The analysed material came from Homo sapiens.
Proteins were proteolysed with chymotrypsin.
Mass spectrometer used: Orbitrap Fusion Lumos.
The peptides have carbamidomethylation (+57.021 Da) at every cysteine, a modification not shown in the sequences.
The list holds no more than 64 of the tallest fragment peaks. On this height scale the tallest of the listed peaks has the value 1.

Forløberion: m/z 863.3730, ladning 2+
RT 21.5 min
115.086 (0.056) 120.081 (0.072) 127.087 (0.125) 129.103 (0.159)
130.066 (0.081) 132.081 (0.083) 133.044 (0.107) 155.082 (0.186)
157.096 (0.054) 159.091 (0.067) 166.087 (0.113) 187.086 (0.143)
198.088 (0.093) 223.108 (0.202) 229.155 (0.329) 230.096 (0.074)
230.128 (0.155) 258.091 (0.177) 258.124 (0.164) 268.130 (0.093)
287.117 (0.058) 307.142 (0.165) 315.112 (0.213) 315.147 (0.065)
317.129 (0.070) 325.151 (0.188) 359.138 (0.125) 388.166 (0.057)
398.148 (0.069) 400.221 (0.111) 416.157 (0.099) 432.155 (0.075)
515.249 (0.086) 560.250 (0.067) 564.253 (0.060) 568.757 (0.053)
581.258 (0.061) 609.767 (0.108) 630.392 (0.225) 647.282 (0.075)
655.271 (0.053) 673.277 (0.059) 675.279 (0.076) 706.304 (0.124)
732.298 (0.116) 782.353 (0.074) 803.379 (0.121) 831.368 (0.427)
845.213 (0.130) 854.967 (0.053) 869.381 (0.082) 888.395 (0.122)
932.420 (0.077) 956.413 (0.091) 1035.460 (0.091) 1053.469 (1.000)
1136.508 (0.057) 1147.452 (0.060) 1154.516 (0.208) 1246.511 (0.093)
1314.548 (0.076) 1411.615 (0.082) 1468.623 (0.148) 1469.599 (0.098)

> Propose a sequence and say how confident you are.
  AWGPCTPSSKDCGVGF - very strong

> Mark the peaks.
120.08 (F immonium); 133.04 (C(cam) immonium); 159.09 (W immonium); 166.09 (y1); 223.11 (y2); 230.13 (a2); 258.12 (b2); 315.11 (internal GPC); 315.15 (b3); 317.13 (internal CGV); 359.14 (internal PCT); 400.22 (internal PSSK); 432.16 (internal DCGV); 515.25 (internal PSSKD); 568.76 (y11-H2O++); 655.27 (b6-H2O); 673.28 (b6); 675.28 (internal PSSKDC); 706.30 (y13++); 782.35 (y7); 869.38 (y8); 956.41 (y9); 1035.46 (y10-H2O); 1053.47 (y10); 1136.51 (y11-H2O); 1154.52 (y11); 1314.55 (y12); 1468.62 (y14)